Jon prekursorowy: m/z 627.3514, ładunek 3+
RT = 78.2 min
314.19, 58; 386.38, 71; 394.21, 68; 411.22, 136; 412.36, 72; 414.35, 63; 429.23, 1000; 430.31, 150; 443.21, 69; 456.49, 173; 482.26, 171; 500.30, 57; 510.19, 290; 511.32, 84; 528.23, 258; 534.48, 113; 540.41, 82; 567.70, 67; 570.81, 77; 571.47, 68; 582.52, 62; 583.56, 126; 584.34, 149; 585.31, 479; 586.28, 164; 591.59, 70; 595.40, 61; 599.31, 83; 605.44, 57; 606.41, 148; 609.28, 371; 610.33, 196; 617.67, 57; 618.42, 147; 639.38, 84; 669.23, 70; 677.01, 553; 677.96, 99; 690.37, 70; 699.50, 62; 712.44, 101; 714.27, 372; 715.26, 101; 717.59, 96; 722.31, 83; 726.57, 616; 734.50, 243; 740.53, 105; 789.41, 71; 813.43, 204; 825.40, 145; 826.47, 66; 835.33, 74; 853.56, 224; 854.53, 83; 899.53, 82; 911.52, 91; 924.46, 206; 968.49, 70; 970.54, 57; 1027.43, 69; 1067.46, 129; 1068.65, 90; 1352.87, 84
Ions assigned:
429.23 → y4
726.57 → y14^2+ or b14^2+
677.01 → y13^2+ or b13^2+
585.31 → y6
714.27 → y7
609.28 → b6-18
510.19 → b5-18 or y5-18
528.23 → y5 or b5
853.56 → b8
813.43 → y8
610.33 → b6-18 isotope
586.28 → y6 isotope
430.31 → y4 isotope
618.42 → y12-18^2+
825.40 → a8
411.22 → y4-18 or b4-18
1067.46 → b10
534.48 → b10^2+
740.53 → b7
712.44 → a7
715.26 → y7 isotope
717.59 → b14-18^2+ or y14-18^2+
1068.65 → b10 isotope
1352.87 → y13 or b13
639.38 → b12-18^2+
854.53 → b8 isotope
722.31 → b7-18
599.31 → a6
570.81 → y11^2+
835.33 → b8-18
968.49 → b9
1027.43 → y10
500.30 → a5
First choice: ELADVVLLDVVEGVPQGK - 50%; ELADVVLIDVVEGVPQGK - 50%
Mass alone cannot separate the I and L versions.

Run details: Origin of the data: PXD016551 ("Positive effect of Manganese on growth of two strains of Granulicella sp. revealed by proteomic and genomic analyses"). Taxonomy: Granulicella sp. Cells bead-beaten in TE buffer, cytosolic proteins separated by SDS-PAGE, lanes cut into 10 slices, in-gel trypsin digestion; EASY-nLC II 76 min gradient, LTQ Orbitrap Velos, data-dependent top-20 CID, positive mode. The protease here was trypsin. Acquisition details: instrument LTQ Orbitrap Velos, fragmentation CID. Fragments were measured at unit resolution, so match them within 0.5 m/z.